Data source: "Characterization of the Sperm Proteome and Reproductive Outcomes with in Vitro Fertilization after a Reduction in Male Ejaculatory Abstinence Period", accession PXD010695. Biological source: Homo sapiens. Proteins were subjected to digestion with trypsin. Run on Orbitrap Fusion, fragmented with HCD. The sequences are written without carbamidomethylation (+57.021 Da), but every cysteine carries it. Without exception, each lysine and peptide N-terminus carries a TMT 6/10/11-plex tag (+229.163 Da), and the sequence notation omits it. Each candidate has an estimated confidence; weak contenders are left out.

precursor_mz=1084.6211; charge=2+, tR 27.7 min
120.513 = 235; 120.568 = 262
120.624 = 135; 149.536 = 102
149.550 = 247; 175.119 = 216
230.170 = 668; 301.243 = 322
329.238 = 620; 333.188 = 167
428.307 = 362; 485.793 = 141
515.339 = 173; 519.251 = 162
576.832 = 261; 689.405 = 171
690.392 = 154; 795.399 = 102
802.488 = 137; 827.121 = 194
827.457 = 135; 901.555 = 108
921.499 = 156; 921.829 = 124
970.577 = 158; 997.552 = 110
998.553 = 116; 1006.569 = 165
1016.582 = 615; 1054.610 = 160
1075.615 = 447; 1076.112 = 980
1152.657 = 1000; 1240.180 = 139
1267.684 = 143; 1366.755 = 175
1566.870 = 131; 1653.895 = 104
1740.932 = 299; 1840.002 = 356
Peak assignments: 175.119 = y1, 333.188 = y3, 519.251 = y5, 795.399 = y7, 1152.657 = y8, 576.832 = y8^2, 1267.684 = y9, 1366.755 = y10, 1566.870 = y12, 1653.895 = y13, 827.457 = y13^2, 1740.932 = y14, 1840.002 = y15, 329.238 = b1, 428.307 = b2, 515.339 = b3, 689.405 = b5, 802.488 = b6, 901.555 = b7, 1016.582 = b8, 301.243 = a1, 1075.615 = parent-H2O^2, 1076.112 = parent-NH3^2, 230.170 = tag ion
Peptide: VVSSSIVDKYIGESAR
Match probability: 0.99
Elemental formula: C90[13C]8H164N22[15N]2O30 | Monoisotopic mass: 2167.2254 Da | Backbone bonds with an ion: 12 of 15 | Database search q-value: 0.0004 | Stretches of unproven order: Y10-I11, G12-E13, S14-A15